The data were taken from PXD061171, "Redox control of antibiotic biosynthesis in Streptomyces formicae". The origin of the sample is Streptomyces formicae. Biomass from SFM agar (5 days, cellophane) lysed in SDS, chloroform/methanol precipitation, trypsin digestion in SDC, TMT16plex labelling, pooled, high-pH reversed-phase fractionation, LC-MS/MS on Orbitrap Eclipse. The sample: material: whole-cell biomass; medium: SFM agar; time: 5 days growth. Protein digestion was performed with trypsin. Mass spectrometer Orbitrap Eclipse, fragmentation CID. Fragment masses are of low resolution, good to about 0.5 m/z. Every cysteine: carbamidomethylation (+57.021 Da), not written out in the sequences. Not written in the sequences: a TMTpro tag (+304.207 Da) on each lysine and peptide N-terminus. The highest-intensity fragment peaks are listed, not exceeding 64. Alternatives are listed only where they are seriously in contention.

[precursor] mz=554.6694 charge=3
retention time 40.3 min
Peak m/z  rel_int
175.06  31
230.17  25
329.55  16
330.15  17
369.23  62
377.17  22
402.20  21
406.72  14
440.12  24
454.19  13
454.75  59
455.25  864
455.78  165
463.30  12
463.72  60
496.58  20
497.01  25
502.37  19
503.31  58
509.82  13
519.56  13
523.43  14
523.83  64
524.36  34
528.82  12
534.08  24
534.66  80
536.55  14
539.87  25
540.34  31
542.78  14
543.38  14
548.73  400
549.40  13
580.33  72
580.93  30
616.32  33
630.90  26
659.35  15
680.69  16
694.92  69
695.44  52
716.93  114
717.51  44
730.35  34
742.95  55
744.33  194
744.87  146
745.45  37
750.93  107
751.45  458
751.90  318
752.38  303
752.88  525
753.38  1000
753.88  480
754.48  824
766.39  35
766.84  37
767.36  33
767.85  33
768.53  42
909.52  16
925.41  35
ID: KGDHITGAVR [0.99]
Mods: only the fixed ones
Chemical formula: C60[13C]14H126N18[15N]4O20
Theoretical neutral mass: 1660.9870 Da
Precursor mass error: -0.4 ppm
Explained intensity: 39%
Bond coverage: 7 of 9
Species: Streptomyces formicae
Neutral mass: 1660.986 Da
Residues whose order the peaks leave open: G2-D3, G7-A8
Peak identities: 753.38 y7, 455.25 b3++, 548.73 parent-H2O+++, 744.33 b9++, 580.33 b5++, 694.92 b8++, 523.83 b4++, 503.31 y5, 925.41 y9, 616.32 y6, 175.06 y1, 630.90 b6++, 377.17 y7++, 402.20 y4